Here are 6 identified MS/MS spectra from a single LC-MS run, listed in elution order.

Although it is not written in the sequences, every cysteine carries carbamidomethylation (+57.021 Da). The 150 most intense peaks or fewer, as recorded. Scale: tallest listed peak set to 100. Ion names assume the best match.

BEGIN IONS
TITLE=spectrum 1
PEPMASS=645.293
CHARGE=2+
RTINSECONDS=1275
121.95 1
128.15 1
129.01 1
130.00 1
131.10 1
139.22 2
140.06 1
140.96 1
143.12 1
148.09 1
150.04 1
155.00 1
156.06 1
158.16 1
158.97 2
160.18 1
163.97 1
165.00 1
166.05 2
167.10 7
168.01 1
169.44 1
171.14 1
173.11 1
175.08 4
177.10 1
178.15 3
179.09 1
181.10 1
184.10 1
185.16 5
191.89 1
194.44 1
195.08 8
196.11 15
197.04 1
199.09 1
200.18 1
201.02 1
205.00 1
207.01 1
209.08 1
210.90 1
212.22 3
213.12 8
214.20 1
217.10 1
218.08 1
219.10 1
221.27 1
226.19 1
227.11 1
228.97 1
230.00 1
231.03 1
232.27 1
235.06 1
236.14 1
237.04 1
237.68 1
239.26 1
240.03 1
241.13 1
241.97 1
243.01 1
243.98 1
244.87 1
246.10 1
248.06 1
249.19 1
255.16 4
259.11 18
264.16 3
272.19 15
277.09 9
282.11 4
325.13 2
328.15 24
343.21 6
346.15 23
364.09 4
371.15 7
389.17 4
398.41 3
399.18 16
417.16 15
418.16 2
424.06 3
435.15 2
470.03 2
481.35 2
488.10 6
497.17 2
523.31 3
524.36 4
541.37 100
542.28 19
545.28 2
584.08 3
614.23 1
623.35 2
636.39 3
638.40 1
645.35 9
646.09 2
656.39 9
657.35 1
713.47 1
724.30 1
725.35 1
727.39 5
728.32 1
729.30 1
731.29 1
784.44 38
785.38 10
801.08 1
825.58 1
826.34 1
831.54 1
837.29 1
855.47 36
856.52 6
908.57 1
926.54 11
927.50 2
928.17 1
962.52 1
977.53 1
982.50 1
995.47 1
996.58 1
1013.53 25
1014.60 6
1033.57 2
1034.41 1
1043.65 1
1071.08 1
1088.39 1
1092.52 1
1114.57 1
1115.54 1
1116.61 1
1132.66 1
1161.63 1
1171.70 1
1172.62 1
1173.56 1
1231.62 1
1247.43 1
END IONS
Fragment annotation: y1 175.08; y2-17 255.16; b2-18 259.11; y2 272.19; b2 277.09; y3 343.21; b3-18 346.15; b3 364.09; b4-18 417.16; b4 435.15; b5-18 488.10; y5-18 523.31; y5-17 524.36; y5 541.37; y5 isotope 542.28; parent-18^2+ 636.39; y6 656.39; y6 isotope 657.35; y7 727.39; y7 isotope 728.32; y8 784.44; y8 isotope 785.38; y9 855.47; y9 isotope 856.52; y10 926.54; y10 isotope 927.50; y11 1013.53; y11 isotope 1014.60
Peptide: EM[Oxidation]SAAGADPTAPR (prob. 0.99)
Theoretical neutral mass: 1288.5718 Da; Source protein: Ferritin BfrB (bfrB, A0R647); Location: 163-175; Observed mass: 1288.571 Da

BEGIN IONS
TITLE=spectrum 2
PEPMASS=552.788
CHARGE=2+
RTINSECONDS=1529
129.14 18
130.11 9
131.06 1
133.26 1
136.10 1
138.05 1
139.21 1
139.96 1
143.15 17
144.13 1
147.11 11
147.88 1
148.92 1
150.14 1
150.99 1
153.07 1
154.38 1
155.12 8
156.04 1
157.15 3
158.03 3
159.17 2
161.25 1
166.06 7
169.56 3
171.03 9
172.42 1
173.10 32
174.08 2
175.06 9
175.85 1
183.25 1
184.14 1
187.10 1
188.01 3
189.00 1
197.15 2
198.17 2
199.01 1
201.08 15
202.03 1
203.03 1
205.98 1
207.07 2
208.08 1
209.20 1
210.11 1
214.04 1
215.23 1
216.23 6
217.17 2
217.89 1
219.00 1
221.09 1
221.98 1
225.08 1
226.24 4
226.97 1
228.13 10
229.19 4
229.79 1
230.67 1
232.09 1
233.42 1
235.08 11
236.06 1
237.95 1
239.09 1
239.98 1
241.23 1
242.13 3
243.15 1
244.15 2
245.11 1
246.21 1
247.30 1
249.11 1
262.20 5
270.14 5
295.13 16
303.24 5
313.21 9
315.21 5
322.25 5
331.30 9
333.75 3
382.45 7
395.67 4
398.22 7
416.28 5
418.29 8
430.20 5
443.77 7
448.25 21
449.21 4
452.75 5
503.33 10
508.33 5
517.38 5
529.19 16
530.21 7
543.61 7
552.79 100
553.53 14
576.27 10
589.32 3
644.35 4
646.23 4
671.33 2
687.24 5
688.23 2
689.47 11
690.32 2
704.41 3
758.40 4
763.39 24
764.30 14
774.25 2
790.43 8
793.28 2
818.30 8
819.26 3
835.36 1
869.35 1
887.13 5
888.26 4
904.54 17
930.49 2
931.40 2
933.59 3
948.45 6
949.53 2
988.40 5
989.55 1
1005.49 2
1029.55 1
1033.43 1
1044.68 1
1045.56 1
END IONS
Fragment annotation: y1-18 129.14; y1 147.11; a2 173.10; b2 201.08; y2-18 244.15; y2 262.20; b3 315.21; b4-18 398.22; b4 416.28; y3-18 430.20; y3 448.25; y3 isotope 449.21; y7^2+ 452.75; y8^2+ 517.38; b5 529.19; b5 isotope 530.21; y4 576.27; y5-18 671.33; y5 689.47; y5 isotope 690.32; y6 790.43; y7 904.54; a8 930.49; y8 1033.43
Peptide: AENTIKWDK (prob. 0.99)
Theoretical neutral mass: 1103.5611 Da; Source protein: 3-hydroxyacyl-CoA dehydrogenase (MSMEG_5720, A0R465); Location: 2-10; Observed mass: 1103.561 Da

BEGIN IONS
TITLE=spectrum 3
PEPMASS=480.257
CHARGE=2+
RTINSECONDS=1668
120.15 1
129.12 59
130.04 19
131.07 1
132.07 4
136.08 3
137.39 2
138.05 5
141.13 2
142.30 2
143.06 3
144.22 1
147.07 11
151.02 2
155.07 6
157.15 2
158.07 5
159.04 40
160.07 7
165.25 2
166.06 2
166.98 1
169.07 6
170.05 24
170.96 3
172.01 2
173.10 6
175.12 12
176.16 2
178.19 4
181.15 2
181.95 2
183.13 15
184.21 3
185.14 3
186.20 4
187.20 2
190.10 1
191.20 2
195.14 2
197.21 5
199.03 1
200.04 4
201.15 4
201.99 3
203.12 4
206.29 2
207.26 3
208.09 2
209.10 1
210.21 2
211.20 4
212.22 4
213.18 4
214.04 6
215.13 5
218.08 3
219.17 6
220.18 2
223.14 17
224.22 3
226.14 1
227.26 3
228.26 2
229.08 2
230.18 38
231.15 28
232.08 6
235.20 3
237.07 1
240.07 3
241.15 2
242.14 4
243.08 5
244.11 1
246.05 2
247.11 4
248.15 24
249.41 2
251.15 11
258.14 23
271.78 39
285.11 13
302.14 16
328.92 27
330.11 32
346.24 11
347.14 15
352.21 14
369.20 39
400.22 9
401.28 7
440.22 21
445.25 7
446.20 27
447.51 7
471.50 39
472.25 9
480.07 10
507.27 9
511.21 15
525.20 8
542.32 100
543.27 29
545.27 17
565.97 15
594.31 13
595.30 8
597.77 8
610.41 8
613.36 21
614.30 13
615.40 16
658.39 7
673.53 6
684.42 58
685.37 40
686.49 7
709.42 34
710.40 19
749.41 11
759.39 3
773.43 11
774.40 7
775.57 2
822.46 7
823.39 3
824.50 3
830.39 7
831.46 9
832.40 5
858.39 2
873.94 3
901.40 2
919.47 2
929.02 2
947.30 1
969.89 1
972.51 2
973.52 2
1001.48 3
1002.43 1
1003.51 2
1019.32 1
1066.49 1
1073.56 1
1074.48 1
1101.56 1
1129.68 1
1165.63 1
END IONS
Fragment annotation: y1-17 158.07; y1 175.12; y4^2+ 223.14; a2 248.15; b2-18 258.14; y5^2+ 271.78; b3-17 330.11; y3 346.24; b3 347.14; b4-18 400.22; y4 445.25; parent-18^2+ 471.50; y5-17 525.20; y5 542.32; y5 isotope 543.27; y6 613.36; y7 684.42; y8 831.46; y8 isotope 832.40
Peptide: QFAAPVNGR (prob. 0.99)
Theoretical neutral mass: 958.4985 Da; Source protein: Alanine--tRNA ligase (alaS, A0QWQ4); Location: 856-864; Observed mass: 958.499 Da

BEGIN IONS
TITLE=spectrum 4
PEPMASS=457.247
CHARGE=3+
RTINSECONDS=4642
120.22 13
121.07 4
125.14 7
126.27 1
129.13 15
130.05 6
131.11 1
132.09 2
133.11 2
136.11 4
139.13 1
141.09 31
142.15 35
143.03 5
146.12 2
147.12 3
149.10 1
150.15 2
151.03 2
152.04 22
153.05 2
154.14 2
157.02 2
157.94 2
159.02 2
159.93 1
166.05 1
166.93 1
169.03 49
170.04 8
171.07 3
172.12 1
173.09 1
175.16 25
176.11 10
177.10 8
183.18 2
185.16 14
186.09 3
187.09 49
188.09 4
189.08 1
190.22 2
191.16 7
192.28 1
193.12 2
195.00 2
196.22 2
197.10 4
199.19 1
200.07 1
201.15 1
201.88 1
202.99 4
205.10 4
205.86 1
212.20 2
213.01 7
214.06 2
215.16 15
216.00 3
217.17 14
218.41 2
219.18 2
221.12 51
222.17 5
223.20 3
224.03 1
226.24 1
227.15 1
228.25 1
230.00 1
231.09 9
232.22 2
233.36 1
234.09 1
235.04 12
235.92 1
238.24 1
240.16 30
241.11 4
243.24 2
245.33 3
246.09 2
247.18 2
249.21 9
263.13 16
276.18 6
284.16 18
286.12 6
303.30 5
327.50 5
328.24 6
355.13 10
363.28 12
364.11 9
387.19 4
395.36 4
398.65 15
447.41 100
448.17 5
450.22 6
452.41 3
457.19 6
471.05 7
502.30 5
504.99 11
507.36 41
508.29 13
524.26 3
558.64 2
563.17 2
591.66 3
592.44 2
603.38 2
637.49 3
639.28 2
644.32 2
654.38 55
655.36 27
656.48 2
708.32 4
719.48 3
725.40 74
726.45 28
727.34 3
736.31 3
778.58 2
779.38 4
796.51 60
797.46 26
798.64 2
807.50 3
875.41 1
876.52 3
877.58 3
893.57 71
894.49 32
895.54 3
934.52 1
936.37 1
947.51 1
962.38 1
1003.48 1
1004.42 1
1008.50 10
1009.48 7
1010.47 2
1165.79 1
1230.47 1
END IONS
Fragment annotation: imm. F 120.22; y1 175.16; a2 187.09; b2 215.16; y2 303.30; y6^2+ 363.28; y7^2+ 398.65; y8^2+ 447.41; y3 450.22; y9^2+ 504.99; y4 507.36; y4 isotope 508.29; y5 654.38; y5 isotope 655.36; y6 725.40; y6 isotope 726.45; y7 796.51; y7 isotope 797.46; y8-17 876.52; y8 893.57; y8 isotope 894.49; y9 1008.50; y9 isotope 1009.48
Peptide: LTFDPAAFGFKR (prob. 0.99)
Theoretical neutral mass: 1368.7190 Da; Source protein: Anthranilate phosphoribosyltransferase (trpD, A0R048); Location: 266-277; Observed mass: 1368.719 Da

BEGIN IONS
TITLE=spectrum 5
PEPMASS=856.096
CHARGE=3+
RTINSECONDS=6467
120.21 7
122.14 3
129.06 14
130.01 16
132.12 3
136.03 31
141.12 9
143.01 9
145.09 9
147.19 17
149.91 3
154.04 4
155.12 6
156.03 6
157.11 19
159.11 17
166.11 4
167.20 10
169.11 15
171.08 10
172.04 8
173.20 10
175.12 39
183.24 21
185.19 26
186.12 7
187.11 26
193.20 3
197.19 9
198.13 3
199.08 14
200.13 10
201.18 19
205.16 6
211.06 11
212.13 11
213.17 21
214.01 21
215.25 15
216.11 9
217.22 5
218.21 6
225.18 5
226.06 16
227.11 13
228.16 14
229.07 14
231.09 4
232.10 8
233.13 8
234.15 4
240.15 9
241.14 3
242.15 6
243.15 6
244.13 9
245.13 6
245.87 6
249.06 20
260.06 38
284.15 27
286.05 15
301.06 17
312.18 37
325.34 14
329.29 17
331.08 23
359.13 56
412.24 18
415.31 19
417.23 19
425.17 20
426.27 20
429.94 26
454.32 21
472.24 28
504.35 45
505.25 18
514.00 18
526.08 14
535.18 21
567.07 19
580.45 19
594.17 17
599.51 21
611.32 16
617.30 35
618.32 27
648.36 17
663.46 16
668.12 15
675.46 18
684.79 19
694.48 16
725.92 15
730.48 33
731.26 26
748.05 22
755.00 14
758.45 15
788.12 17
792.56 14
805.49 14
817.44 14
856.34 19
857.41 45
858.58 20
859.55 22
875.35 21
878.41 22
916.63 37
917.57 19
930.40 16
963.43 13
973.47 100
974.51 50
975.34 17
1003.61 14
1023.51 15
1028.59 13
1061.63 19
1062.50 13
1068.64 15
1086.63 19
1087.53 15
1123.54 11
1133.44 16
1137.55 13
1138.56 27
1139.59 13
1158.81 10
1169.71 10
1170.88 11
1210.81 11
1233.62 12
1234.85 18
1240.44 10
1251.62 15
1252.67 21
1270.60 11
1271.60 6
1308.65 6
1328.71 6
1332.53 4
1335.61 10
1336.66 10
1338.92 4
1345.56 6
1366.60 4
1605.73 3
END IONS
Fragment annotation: b2 145.09; y1-18 157.11; y1 175.12; a3 232.10; b3-18 242.15; b3 260.06; b4 359.13; y3 417.23; b5 472.24; y4 504.35; y4 isotope 505.25; y12^2+ 668.12; y6 730.48; y7 859.55; y8 916.63; y8 isotope 917.57; y9 973.47; y9 isotope 974.51; y10-18 1068.64; y10 1086.63; y10 isotope 1087.53; b12 1133.44; y11 1233.62; y15 1605.73
Peptide: SGDVILTM[Oxidation]GAGDVTM[Oxidation]LGGEILSELR (prob. 0.99)
Theoretical neutral mass: 2565.2666 Da; Source protein: UDP-N-acetylmuramate--L-alanine ligase (murC, A0R015); Location: 445-469; Observed mass: 2565.266 Da

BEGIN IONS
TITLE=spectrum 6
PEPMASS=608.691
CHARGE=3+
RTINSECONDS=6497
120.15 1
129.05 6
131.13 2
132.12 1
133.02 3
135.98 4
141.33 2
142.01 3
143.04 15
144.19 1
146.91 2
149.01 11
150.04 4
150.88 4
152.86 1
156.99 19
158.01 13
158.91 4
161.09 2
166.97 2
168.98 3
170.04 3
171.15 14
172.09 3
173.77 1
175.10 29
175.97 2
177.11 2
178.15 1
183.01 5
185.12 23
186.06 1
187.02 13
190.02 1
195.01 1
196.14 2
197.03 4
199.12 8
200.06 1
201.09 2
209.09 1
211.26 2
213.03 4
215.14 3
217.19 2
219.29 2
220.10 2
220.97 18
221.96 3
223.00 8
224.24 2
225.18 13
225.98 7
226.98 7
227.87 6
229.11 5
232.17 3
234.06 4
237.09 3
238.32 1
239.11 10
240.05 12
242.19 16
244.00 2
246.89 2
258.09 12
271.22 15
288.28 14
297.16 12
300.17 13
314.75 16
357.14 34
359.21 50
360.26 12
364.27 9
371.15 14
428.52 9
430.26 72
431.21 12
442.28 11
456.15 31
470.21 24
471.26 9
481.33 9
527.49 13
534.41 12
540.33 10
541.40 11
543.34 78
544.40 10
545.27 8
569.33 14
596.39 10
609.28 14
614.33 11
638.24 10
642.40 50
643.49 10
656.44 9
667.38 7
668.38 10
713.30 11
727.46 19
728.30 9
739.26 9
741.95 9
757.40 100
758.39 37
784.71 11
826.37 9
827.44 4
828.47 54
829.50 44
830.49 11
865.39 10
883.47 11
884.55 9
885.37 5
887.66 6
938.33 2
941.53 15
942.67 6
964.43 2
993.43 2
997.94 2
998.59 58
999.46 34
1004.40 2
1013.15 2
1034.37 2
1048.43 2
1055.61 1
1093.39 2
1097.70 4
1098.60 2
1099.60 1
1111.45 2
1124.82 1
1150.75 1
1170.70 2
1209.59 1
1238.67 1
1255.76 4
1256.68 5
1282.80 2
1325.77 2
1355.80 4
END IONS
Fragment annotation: y1 175.10; b2 185.12; b3 242.19; y2 288.28; y3 359.21; y3 isotope 360.26; b4 371.15; y4 430.26; y4 isotope 431.21; b10^2+ or a5 442.28; b5 470.21; b12^2+ 534.41; y11-18^2+ 540.33; y5 543.34; y5 isotope 544.40; b6 569.33; b7-18 638.24; y6 642.40; y6 isotope 643.49; b7 656.44; b8 or y15^2+ 727.46; y7 757.40; y7 isotope 758.39; b9 826.37; b9 isotope 827.44; y8 828.47; b10 883.47; y9 941.53; y9 isotope 942.67; y10 998.59; y10 isotope 999.46; y11 1097.70; y11 isotope 1098.60; y13 1255.76
Peptide: IAGEVVSAVGLADVLAALR (prob. 0.99)
Theoretical neutral mass: 1823.0516 Da; Observed mass: 1823.051 Da

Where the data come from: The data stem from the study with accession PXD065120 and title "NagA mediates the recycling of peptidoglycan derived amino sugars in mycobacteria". The sample under study is from Mycolicibacterium smegmatis. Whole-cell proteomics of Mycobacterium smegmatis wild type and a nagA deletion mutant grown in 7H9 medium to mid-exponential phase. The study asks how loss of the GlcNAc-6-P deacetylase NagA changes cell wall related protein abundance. Recorded for this sample: material: whole cells; medium: Middlebrook 7H9; time: mid-exponential phase (OD600 0.8); genotype: nagA deletion mutant. enzyme=trypsin. Analysis was carried out on Orbitrap Fusion. Fragment tolerance: 0.5 m/z.